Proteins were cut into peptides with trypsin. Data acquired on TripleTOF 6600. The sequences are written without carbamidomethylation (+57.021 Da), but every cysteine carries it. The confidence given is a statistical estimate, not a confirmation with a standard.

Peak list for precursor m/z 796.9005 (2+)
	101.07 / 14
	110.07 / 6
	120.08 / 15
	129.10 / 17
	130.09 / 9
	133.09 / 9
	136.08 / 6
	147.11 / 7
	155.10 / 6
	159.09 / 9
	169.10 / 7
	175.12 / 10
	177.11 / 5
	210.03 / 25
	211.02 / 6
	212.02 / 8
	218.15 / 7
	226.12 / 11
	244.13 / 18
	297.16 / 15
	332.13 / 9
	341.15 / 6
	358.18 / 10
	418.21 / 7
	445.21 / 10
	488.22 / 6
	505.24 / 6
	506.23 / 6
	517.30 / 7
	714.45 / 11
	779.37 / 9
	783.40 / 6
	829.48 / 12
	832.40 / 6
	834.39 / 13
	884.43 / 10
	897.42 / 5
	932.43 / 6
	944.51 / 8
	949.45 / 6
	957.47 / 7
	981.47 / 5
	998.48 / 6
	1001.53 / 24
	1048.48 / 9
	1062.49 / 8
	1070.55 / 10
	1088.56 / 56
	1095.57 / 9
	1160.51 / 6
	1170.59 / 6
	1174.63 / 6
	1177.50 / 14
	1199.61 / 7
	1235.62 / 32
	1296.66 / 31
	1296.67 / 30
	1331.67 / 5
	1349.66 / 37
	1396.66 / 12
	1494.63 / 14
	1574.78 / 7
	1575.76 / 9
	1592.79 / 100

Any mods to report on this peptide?
None.

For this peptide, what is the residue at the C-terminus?
R, that is, arginine.

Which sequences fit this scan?
1. DKNFSGDDLEIIAR | very high

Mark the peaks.
Imm-F (120.08) | y1+ (175.12) | b2-H2O+ (226.12) | b2+ (244.13) | b3-NH3+ (341.15) | b3+ (358.18) | b4-NH3+ (488.22) | b4+ (505.24) | y6+ (714.45) | y7+ (829.48) | y8+ (944.51) | y9+ (1001.53) | y10-H2O+ (1070.55) | y10+ (1088.56) | y11+ (1235.62) | y12-H2O+ (1331.67) | y12+ (1349.66) | precursor+ (1592.79)

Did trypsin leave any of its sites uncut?
It contains 1, located after K2.

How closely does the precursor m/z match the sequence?
The theoretical value, m/z 796.8994, yields a relative error of +1.4 ppm.

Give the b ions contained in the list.
b2, b3 and b4.